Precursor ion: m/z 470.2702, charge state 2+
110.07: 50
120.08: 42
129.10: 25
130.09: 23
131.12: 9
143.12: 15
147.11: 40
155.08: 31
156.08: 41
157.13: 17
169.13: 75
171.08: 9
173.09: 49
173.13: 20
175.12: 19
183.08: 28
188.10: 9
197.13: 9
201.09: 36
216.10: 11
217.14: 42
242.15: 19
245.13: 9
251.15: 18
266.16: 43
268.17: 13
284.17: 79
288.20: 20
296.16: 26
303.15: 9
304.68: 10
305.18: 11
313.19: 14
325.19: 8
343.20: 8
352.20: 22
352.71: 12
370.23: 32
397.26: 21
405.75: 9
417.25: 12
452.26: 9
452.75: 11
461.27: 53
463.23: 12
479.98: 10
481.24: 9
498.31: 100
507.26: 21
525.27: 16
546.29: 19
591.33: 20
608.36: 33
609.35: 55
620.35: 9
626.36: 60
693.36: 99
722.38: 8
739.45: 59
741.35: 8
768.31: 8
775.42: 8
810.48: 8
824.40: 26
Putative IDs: {"EALQTIHK": "high, 99%"}
Modifications: none | Elemental formula: C41H70N12O13 | Precursor mass error: +7.8 ppm | Backbone bonds with an ion: 7 of 7 | From protein: Stromal interaction molecule 2 (STIM2, Q9P246) | Organism: Homo sapiens | Measured neutral mass: 938.526 Da | Residues the ladder does not order: none
Fragment ions:
147.11: y1 +K
284.17: y2 +H
397.26: y3 +I
498.31: y4 +T
626.36: y5 +Q
739.45: y6 +L
370.23: y6²⁺
810.48: y7 +A
405.75: y7²⁺
201.09: b2 +EA
129.10: y1-H2O
130.09: y1-NH3
266.16: y2-H2O
608.36: y5-H2O
304.68: y5-H2O²⁺
305.18: y5-NH3²⁺
183.08: b2-H2O
296.16: b3-H2O
525.27: b5-H2O
775.42: b7-H2O
173.09: a2
461.27: p-H2O²⁺
242.15: internal LQ
251.15: internal IH
313.19: internal ALQ
325.19: internal LQT-H2O
343.20: internal LQT
352.20: internal TIH
110.07: imm. H

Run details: organism=Homo sapiens. Fragmentation type: HCD.